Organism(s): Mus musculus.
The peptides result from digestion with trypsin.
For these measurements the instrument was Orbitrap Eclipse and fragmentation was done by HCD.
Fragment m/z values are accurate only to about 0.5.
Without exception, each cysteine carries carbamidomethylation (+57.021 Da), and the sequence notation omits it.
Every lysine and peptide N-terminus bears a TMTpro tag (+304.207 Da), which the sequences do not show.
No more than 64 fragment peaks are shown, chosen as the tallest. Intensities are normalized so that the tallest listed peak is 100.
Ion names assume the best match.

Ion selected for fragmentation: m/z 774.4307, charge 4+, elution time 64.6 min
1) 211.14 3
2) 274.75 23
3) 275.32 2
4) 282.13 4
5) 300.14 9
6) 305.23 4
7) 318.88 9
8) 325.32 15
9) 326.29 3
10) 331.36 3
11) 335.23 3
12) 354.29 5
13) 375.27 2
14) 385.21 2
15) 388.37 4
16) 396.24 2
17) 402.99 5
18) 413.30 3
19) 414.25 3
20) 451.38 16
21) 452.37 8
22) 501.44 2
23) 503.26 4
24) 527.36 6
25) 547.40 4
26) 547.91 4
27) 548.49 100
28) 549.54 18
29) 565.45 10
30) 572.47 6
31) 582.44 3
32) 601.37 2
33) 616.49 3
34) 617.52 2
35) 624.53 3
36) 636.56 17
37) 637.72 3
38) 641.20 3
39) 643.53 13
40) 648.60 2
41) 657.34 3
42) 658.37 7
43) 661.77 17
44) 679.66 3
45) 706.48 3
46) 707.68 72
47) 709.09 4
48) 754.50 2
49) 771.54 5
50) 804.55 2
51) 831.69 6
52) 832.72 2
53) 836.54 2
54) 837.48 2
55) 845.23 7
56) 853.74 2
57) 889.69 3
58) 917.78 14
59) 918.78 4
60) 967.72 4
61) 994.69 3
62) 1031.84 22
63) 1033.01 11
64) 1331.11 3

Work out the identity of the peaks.
451.38 (y1), 548.49 (y2), 274.75 (y2++), 661.77 (y3), 831.69 (y5), 994.69 (y6), 565.45 (b2), 636.56 (b3), 318.88 (b3++), 707.68 (b4), 804.55 (b5), 917.78 (b6), 1031.84 (b7), 845.23 (b13++), 643.53 (y3-H2O), 547.40 (b2-H2O), 549.54 (y2 M+1), 637.72 (b3 M+1), 832.72 (y5 M+1), 918.78 (b6 M+1)

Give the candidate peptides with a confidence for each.
1) M(ox)LAAPINPSDINMIQGNYGLLPK (prob. 99%)

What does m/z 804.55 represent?
Assignment for m/z 804.55: b5, i.e. the first 5 residues (MLAAP), charge 1+.

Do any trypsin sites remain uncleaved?
No, none.

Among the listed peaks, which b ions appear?
b2, b3, b4, b5, b6, b7 and b13.